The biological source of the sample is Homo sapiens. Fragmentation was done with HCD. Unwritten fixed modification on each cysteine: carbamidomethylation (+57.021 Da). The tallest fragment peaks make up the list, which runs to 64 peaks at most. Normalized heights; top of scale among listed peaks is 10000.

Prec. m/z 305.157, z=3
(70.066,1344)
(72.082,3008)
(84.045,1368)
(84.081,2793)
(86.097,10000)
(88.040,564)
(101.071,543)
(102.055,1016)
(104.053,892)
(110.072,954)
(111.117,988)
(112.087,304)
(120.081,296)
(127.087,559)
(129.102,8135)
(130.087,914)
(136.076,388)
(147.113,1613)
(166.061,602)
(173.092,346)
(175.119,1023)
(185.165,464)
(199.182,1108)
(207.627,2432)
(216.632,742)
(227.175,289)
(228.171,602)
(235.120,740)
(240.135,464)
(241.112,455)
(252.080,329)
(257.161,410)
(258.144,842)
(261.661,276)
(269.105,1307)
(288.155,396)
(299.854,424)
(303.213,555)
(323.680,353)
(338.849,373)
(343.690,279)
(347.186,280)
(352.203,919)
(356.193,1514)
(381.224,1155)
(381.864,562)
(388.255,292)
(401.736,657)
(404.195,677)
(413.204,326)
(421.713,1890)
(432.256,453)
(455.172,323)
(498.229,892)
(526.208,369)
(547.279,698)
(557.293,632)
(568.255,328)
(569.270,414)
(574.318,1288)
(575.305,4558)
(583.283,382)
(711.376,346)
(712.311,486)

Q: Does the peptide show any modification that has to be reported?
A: None to report.

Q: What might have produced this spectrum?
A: AMHGELQK
Match confidence: very high, 99%

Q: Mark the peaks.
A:
- 147.11: y1
- 388.26: y3
- 574.32: y5
- 711.38: y6
- 356.19: y6^2
- 421.71: y7^2
- 526.21: b5
- 129.10: y1-H2O
- 130.09: y1-NH3
- 257.16: y2-H2O
- 258.14: y2-NH3
- 557.29: y5-NH3
- 347.19: y6-H2O^2
- 413.20: y7-NH3^2
- 455.17: internal MHGE
- 84.05: imm(E-H2O)
- 84.08: imm(K-NH3)
- 86.10: imm(L/I)
- 101.07: imm(Q)
- 102.06: imm(E)
- 104.05: imm(M)
- 110.07: imm(H)